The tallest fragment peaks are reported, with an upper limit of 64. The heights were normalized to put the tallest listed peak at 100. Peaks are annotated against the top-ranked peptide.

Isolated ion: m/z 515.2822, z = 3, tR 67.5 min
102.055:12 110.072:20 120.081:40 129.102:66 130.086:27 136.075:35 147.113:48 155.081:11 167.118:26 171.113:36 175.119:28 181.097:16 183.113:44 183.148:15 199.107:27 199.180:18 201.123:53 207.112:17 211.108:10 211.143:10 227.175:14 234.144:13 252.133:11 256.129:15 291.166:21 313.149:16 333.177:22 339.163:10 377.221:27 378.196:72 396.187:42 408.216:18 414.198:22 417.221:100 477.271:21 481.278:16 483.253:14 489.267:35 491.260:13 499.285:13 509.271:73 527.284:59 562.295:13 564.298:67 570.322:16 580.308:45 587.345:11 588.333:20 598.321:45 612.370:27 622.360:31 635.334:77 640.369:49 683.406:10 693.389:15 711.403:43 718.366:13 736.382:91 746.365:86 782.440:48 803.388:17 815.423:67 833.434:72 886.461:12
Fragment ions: 129.10: y1-H2O, 130.09: y1-NH3, 147.11: y1, 155.08: int PG, 171.11: int PT-CO, 181.10: int PT-H2O, 183.15: a2, 199.11: int PT, 211.14: b2, 234.14: y2, 256.13: int PGT, 291.17: y3, 313.15: int PGTG, 378.20: y4, 408.22: y9-H2O++, 414.20: int PGTGT, 417.22: y9++, 477.27: y5, 499.29: a6, 527.28: b6, 564.30: y6, 612.37: a7, 622.36: b7-H2O, 635.33: y7, 640.37: b7, 683.41: a8, 693.39: b8-H2O, 711.40: b8, 718.37: y8-H2O, 736.38: y8, 815.42: y9-H2O, 833.43: y9, 886.46: y10-H2O
Shortlist:
1. IPGTGTLAPTASVSGSK (confidence 0.99)
Modifications: none; Calculated mass: 1542.8253 Da; Explained intensity: 58%; Backbone bonds with an ion: 12 of 16; Protein match: Reticulon-2 (Rtn2, O70622)

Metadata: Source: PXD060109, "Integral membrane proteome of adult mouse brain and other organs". The sample originates from Mus musculus. Sample conditions: genotype: wild type; material: skeletal muscle; extract: integral membrane fraction (carbonate-extracted); time: adult. Peptides were produced with trypsin as the protease.